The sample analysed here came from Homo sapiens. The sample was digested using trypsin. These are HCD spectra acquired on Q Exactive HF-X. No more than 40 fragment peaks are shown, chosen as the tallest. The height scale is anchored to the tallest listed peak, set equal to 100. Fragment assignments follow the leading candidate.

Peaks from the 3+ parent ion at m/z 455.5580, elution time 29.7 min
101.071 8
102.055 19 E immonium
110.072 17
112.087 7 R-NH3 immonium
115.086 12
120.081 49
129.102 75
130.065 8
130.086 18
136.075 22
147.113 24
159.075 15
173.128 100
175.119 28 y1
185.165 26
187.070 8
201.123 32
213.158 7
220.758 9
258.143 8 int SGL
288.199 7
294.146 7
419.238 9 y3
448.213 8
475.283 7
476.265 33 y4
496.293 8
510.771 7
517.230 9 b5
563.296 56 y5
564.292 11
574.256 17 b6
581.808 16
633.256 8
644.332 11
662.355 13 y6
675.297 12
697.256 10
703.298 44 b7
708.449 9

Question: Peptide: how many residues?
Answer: 13 residues.

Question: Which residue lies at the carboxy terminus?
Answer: Arginine, i.e. R.

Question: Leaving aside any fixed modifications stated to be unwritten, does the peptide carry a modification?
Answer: None.

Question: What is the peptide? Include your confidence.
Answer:
  SRSGEGEVSGLMR: almost certain

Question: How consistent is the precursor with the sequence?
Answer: Referenced to the computed m/z of 455.5577, the error is +0.6 ppm.

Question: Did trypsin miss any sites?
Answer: 1 left uncut: after R2.